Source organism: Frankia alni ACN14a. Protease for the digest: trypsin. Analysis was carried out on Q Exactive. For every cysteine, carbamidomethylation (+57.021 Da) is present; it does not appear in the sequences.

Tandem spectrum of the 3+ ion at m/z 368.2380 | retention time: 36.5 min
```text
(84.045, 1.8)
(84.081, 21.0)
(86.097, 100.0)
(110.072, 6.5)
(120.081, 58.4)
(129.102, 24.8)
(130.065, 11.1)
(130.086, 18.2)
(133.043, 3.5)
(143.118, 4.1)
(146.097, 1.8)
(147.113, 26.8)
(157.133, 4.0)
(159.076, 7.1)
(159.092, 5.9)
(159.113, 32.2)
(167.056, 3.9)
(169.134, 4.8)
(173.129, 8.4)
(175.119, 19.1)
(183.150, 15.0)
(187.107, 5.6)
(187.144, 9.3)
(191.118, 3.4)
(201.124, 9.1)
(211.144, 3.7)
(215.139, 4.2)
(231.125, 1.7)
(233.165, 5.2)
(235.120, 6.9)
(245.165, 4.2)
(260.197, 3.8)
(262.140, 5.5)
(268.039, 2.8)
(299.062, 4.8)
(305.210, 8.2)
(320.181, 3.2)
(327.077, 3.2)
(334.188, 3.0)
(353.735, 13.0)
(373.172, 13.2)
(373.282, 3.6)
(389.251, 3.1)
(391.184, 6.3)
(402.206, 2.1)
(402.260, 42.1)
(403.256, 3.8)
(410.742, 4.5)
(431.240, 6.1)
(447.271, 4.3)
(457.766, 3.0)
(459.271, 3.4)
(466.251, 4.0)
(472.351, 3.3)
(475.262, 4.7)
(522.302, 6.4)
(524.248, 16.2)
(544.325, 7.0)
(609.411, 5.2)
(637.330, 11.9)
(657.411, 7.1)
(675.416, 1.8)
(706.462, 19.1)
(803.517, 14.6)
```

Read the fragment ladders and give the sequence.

Converting the precursor at m/z 368.2380 (3+) to neutral mass gives 1101.692 Da.

y ions read from the C-terminal end; the starting point is water plus a proton (19.018):
y1 147.113: +128.095 = K
y2 260.197: +113.084 = L/I
y3 373.282: +113.085 = L/I
y4 472.351: +99.069 = V
y5 609.411: +137.060 = H
y6 706.462: +97.051 = P
y7 803.517: +97.055 = P
From the final y ion to the full peptide (MH+): 299.18 = a gap that could be L/I + W

From these steps alone: <gap 299.18>PPHVLLK. Read L as L or I.

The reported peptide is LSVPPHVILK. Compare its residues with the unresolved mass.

The gap of 299.18 is LSV, calculated 299.185.
Whole peptide: calculated 1101.691 Da, measured 1101.692.

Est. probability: 99%
Ions assigned:
ion	m/z
immonium K-NH3	84.081
immonium L/I	86.097
immonium H	110.072
y1-H2O	129.102
y1-NH3	130.086
y1	147.113
internal SV-CO	159.113
a2	173.129
internal SV	187.107
y3²⁺	187.144
b2	201.124
internal PH	235.120
y2	260.197
y5²⁺	305.210
internal PHV	334.188
y6²⁺	353.735
y3	373.282
y7²⁺	402.260
internal VPPH	431.240
internal PHVI	447.271
y4	472.351
internal PPHVI	544.325
y5	609.411
internal PPHVIL	657.411
y6	706.462
y7	803.517